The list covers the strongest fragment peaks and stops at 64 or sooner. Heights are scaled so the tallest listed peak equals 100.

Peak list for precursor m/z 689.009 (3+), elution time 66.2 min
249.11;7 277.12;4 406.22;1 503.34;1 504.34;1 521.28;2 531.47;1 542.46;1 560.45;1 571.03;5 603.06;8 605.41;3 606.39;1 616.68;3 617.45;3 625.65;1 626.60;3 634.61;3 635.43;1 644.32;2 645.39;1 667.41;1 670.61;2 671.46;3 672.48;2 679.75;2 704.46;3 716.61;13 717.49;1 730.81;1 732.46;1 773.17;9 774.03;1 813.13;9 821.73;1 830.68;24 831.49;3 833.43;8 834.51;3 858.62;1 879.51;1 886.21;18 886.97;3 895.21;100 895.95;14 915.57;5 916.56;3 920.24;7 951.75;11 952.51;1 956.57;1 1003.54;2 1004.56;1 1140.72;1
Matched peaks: y5 = 605.41 | y6 +V = 704.46 | y7 +E = 833.43 | y9 +GI = 1003.54 | y10²⁺ +H = 571.03 | y12²⁺ +YQ = 716.61 | y13²⁺ +L = 773.17 | y14²⁺ +D = 830.68 | y15²⁺ +E = 895.21 | y16²⁺ +L = 951.75 | b2 +YL = 277.12 | y15-H2O²⁺ = 886.21 | a2 = 249.11 | y5 isotope = 606.39 | y7 isotope = 834.51 | y9 isotope = 1004.56
Match: YLEDLYQHGIEVTDIEK, 99%
Modified residues: none; Elemental formula: C93H141N21O32; Observed mass: 2064.005 Da; Order not shown by the fragments: Y6-Q7, G9-I10, T13-K17

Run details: Protease used: trypsin. The mass spectrometer used was LTQ Orbitrap Velos, with CID as the fragmentation method. Fragment masses are of low resolution, good to about 0.5 m/z.